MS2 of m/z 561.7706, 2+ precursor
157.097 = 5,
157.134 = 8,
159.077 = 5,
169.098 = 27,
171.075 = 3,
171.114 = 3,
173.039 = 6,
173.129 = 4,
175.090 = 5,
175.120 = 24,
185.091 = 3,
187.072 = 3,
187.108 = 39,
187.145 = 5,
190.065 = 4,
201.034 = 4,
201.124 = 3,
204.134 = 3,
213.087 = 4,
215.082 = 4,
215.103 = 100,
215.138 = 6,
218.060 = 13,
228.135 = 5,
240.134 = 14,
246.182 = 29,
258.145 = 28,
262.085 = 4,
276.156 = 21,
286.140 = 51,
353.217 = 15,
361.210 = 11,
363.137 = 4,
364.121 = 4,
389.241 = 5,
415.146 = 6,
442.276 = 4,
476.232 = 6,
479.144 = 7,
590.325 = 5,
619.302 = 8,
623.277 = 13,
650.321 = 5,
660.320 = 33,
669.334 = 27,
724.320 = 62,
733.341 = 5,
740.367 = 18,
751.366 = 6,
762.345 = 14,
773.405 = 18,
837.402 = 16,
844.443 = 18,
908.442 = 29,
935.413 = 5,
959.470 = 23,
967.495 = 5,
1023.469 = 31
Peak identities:
246.182 y2 +VK
361.210 y3 +D
476.232 y4 +D
623.277 y5 +M[+15.9949]
724.320 y6 +T
837.402 y7 +L
908.442 y8 +A
1023.469 y9 +D
215.103 b2 +VD
286.140 b3 +A
660.320 y6-CH4SO
773.405 y7-CH4SO
844.443 y8-CH4SO
959.470 y9-CH4SO
187.108 a2
258.145 a3
159.077 DA-CO internal
187.072 DA internal
187.145 LT-CO internal
215.138 LT internal
364.121 TM[+15.9949]D internal
479.144 TM[+15.9949]DD internal
Likeliest peptide: VDALTM[+15.9949]DDVK (prob. 0.99)
Formula: C46H79N11O19S
Theoretical neutral mass: 1121.5274 Da
Error: -0.7 ppm
Source protein: Uncharacterized protein (THAPSDRAFT_36107, B8C8S2)
Order not fixed by the main ion series: V9-K10

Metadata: The sample was digested using trypsin. Note that the instrument was Q Exactive.